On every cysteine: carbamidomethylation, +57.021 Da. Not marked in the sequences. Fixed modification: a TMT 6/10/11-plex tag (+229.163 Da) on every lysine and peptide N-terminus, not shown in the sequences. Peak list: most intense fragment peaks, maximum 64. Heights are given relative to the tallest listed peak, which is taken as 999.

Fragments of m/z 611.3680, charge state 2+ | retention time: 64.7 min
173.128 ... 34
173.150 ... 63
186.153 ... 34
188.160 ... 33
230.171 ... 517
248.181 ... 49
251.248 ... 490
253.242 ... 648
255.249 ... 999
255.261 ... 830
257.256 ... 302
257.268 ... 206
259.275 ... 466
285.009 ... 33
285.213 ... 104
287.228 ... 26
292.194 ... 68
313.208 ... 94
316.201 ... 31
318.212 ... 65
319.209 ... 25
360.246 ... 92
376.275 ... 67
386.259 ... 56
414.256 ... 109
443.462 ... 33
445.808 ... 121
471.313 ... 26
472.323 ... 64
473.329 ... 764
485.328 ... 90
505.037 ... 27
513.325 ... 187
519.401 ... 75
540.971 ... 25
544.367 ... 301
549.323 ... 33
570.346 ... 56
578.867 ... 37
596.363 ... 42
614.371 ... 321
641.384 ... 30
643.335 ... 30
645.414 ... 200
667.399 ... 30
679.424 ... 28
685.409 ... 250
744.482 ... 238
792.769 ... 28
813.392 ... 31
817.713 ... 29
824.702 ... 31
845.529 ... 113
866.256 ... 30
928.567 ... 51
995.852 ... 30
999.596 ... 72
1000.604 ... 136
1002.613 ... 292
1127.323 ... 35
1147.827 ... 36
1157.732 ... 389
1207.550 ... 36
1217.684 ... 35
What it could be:
1. M[+15.9949]TVTAPK	99%
Calculated mass: 1220.7204 Da
Precursor mass error: +0.8 ppm
Share of listed intensity explained: 32%
Backbone bonds with an ion: 6 of 6
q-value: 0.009
Observed mass: 1220.721 Da
Order not fixed by the main ion series: none
Ion assignments: 230.171 -> tag ion; 376.275 -> y1; 414.256 -> b2-64; 473.329 -> y2; 513.325 -> b3-64; 544.367 -> y3; 549.323 -> a3; 614.371 -> b4-64; 645.414 -> y4; 685.409 -> b5-64; 744.482 -> y5; 845.529 -> y6

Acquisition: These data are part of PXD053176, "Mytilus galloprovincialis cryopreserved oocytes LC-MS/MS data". This sample is of Mytilus galloprovincialis origin. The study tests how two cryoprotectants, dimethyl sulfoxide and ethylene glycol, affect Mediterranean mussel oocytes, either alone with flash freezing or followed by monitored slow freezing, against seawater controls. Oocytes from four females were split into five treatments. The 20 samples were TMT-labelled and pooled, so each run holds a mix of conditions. The sample: material: oocytes; multiplexed conditions: seawater control, DMSO 1.5 M, ethylene glycol 1.5 M, each cryoprotectant with flash freezing or monitored slow freezing; fraction: 7. enzyme=trypsin. MS used: LTQ Orbitrap Elite.